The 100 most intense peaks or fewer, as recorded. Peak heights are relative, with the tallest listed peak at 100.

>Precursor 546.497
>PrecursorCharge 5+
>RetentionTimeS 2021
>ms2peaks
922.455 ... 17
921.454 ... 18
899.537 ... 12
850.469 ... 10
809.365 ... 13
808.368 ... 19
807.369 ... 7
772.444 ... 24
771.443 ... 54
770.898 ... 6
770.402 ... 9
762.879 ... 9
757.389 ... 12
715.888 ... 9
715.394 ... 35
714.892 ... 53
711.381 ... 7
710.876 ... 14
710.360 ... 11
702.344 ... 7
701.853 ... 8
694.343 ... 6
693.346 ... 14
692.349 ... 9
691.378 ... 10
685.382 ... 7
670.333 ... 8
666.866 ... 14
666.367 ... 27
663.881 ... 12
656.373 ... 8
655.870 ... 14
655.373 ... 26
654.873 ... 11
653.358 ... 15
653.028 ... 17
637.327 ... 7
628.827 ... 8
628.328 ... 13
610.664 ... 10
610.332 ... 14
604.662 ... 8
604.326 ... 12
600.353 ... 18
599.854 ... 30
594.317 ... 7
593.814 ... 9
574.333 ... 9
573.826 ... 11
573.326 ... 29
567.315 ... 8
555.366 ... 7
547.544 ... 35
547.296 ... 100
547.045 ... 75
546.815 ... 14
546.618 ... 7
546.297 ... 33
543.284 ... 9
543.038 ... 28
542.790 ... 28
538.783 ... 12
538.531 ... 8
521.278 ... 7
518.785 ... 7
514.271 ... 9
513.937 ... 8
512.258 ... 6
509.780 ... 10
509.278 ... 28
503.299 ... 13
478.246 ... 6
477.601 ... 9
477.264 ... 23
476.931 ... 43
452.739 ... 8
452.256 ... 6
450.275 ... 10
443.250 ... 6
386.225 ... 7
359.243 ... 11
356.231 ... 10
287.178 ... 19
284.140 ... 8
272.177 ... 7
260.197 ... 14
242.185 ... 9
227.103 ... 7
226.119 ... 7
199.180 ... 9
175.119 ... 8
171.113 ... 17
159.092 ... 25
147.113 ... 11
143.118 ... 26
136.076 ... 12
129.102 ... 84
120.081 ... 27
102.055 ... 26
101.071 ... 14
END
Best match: KNLFANKSPEGSEQWLKPWVELK
ID confidence: 0.99
Monoisotopic mass: 2727.4384 Da
Intensity explained: 33%
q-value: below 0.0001
From protein: PUA domain containing protein (Amuc_1818, B2UN25)
Stretches of unproven order: K1-L3, A5-S8, P9-G11, W15-L16, P18-E21
Annotated peaks:
* 101.071 = imm Q
* 102.055 = imm E
* 120.081 = imm F
* 129.102 = y(1)-H2O
* 147.113 = y(1)
* 159.092 = imm W
* 226.119 = b(2)-NH3
* 242.185 = y(2)-H2O
* 260.197 = y(2)
* 356.231 = b(3)
* 386.225 = y(6)²⁺
* 443.250 = b(8)-H2O²⁺
* 450.275 = y(7)²⁺
* 452.256 = b(8)²⁺
* 503.299 = b(4)
* 593.814 = b(11)²⁺
* 594.317 = b(11)²⁺+i
* 599.854 = y(9)²⁺
* 600.353 = y(9)²⁺+i
* 628.328 = b(12)-H2O²⁺
* 628.827 = b(12)-H2O²⁺+i
* 637.327 = b(12)²⁺
* 654.873 = y(10)-H2O²⁺
* 655.373 = y(10)-NH3²⁺
* 655.870 = y(10)-NH3²⁺+i
* 656.373 = y(10)-NH3²⁺+2i
* 663.881 = y(10)²⁺
* 693.346 = b(13)-NH3²⁺
* 701.853 = b(13)²⁺
* 771.443 = y(6)
* 772.444 = y(6)+i
* 899.537 = y(7)

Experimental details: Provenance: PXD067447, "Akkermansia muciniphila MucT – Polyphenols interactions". The specimen is from Akkermansia muciniphila ATCC BAA-835. Digested with trypsin. Tandem mass spectra were obtained on Orbitrap Exploris 480 by means of HCD fragmentation.